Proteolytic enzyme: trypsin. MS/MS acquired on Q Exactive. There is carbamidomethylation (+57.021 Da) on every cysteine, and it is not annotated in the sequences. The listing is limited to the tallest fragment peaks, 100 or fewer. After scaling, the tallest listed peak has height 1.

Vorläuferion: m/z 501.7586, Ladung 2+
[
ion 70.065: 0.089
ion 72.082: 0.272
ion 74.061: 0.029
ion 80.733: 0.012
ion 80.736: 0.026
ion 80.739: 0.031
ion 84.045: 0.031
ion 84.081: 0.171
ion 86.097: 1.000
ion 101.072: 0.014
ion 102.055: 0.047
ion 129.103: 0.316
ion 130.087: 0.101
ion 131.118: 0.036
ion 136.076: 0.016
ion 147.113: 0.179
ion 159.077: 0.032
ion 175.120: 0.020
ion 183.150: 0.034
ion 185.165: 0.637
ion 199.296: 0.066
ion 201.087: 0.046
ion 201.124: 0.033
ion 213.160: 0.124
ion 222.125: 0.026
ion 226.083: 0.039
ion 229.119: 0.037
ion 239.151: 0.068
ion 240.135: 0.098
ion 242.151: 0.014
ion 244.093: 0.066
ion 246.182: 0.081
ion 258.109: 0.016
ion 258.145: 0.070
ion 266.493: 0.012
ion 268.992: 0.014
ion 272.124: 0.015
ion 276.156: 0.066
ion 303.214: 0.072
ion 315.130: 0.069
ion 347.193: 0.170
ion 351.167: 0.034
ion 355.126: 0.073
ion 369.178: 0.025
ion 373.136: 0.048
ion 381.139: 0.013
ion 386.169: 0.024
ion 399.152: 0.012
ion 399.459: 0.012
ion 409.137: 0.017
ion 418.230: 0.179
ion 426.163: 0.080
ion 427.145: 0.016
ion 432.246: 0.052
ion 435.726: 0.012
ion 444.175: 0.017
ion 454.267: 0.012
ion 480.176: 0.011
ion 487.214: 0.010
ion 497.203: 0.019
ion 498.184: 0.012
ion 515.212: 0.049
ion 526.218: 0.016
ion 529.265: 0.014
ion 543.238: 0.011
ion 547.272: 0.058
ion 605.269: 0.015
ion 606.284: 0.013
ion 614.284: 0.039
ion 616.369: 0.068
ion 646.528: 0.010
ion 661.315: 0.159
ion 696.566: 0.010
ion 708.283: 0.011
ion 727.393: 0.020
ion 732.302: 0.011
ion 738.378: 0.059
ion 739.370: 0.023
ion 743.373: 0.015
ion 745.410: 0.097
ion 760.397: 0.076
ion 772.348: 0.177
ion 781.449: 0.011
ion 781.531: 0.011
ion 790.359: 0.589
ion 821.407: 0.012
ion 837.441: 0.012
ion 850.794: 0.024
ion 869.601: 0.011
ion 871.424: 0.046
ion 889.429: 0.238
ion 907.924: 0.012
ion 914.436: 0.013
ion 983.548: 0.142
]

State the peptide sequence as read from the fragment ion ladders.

Since the precursor at m/z 501.7586 has charge 2+, its neutral mass is 1001.503 Da.

y ions: C-terminus first, starting mass water plus a proton (19.018):
y1 147.113: +128.095 = K
y2 276.156: +129.043 = E
y3 347.193: +71.037 = A
y4 418.230: +71.037 = A
y5 547.272: +129.042 = E
y6 661.315: +114.043 = N
y7 790.359: +129.044 = E
y8 889.429: +99.070 = V
Beyond the last y ion, up to the whole peptide (MH+): 113.08 = L/I

The matched sequence, IVENEAAEK, has a theoretical mass of 1001.503 Da. Caveat: nothing in these steps tells L from I.

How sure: 0.99
Assigned peaks:
y1 147.113
y2 276.156
y3 347.193
y4 418.230
y5 547.272
y6 661.315
y7 790.359
y8 889.429
b2 213.160
y1-H2O 129.103
y1-NH3 130.087
y2-H2O 258.145
y5-H2O 529.265
y7-H2O 772.348
y8-H2O 871.424
a2 185.165
int(EA) 201.087
int(VE-CO) 201.124
int(EN-H2O) 226.083
int(VE) 229.119
int(EN) 244.093
int(EAA) 272.124
int(NEA) 315.130
int(ENE-H2O) 355.126
int(ENE) 373.136
int(NEAA) 386.169
int(ENEA) 444.175
immonium V 72.082
immonium E-H2O 84.045
immonium K-NH3 84.081
immonium L/I 86.097
immonium E 102.055